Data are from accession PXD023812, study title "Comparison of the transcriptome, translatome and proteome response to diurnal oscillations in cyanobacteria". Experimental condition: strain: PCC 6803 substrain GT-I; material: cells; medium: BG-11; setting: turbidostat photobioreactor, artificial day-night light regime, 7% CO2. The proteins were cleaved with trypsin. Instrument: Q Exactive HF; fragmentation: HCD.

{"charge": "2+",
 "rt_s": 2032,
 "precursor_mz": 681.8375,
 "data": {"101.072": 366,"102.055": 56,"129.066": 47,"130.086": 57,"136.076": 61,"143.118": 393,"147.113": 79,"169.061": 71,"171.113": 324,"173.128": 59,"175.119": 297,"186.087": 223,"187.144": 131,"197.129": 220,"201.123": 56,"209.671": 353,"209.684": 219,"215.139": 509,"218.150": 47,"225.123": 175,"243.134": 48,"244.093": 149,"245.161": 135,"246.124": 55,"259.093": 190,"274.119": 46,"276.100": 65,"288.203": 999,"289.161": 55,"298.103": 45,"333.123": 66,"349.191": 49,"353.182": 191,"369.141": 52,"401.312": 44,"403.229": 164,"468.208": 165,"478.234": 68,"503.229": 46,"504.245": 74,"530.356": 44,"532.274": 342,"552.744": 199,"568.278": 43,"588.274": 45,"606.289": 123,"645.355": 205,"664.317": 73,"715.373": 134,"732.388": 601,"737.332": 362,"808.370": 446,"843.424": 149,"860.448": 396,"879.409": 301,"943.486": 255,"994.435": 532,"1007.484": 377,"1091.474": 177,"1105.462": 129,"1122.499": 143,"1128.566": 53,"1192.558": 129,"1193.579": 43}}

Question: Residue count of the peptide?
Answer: The peptide has 12 residues.

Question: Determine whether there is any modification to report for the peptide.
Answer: Yes. The peptide carries the following: oxidation on M5.

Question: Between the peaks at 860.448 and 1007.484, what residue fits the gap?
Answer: Here the gap is 147.036, a match for methionine (M) with oxidation with its residue mass of 147.035.

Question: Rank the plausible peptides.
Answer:
- GLGQM[Oxidation]QSIEDLR	secure

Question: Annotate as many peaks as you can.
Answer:
m/z 101.07: immonium Q
m/z 102.06: immonium E
m/z 143.12: a(2)
m/z 171.11: b(2)
m/z 173.13: internal SI-CO
m/z 175.12: y(1)
m/z 186.09: internal GQ
m/z 201.12: internal SI
m/z 276.10: internal QM[Oxidation]
m/z 288.20: y(2)
m/z 333.12: internal GQM[Oxidation]
m/z 403.23: y(3)
m/z 503.23: b(5)
m/z 504.25: y(8)++
m/z 532.27: y(4)
m/z 568.28: y(9)++
m/z 588.27: y(10)-NH3++
m/z 645.36: y(5)
m/z 732.39: y(6)
m/z 843.42: y(7)-NH3
m/z 860.45: y(7)
m/z 943.49: y(8)-CH4SO
m/z 1007.48: y(8)
m/z 1128.57: y(10)-CH4SO
m/z 1192.56: y(10)
Another precursor seems to contribute: ELQDAAMQEAMK (2+, m/z 682.81): y(1) 147.11, b(2) 243.13, y(3) 349.19, y(4) 478.23, y(5) 606.29, y(6) 737.33, y(7) 808.37, y(8) 879.41, y(9) 994.44, y(10) 1122.50